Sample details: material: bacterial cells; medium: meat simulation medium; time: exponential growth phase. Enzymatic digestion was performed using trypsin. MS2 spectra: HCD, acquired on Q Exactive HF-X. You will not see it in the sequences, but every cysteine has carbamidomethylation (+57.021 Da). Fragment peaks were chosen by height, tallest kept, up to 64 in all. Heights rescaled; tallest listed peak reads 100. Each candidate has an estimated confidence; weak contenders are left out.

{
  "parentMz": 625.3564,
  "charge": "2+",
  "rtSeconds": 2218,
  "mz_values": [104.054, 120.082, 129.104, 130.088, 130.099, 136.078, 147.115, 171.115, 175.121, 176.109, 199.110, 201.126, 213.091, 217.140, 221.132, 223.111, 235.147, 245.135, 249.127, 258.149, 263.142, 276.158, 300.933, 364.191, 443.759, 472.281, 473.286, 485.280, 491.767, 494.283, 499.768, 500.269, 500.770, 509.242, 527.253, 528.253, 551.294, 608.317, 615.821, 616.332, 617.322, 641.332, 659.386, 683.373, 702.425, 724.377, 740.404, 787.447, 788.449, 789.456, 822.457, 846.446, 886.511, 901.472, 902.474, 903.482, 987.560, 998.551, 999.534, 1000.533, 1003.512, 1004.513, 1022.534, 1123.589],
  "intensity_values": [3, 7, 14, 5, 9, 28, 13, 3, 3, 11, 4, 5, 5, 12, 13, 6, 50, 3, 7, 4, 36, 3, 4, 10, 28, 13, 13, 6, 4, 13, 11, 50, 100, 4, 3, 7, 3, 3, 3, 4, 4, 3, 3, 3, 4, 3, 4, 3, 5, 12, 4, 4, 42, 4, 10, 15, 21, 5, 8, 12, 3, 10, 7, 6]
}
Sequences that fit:
* YVTPSSQQLVK | very likely
Mods: none
Calculated mass: 1248.6714 Da
Matched intensity: 41%
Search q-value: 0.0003
Observed mass: 1248.698 Da
Fragment ions:
147.12: y(1) +K
702.43: y(6)
789.46: y(7) +S
886.51: y(8) +P
443.76: y(8)++
987.56: y(9) +T
494.28: y(9)++
263.14: b(2) +YV
364.19: b(3) +T
1004.51: b(9)
129.10: y(1)-H2O
130.09: y(1)-NH3
485.28: y(9)-H2O++
245.14: b(2)-H2O
235.15: a(2)
641.33: internal-PSSQQL
136.08: Imm-Y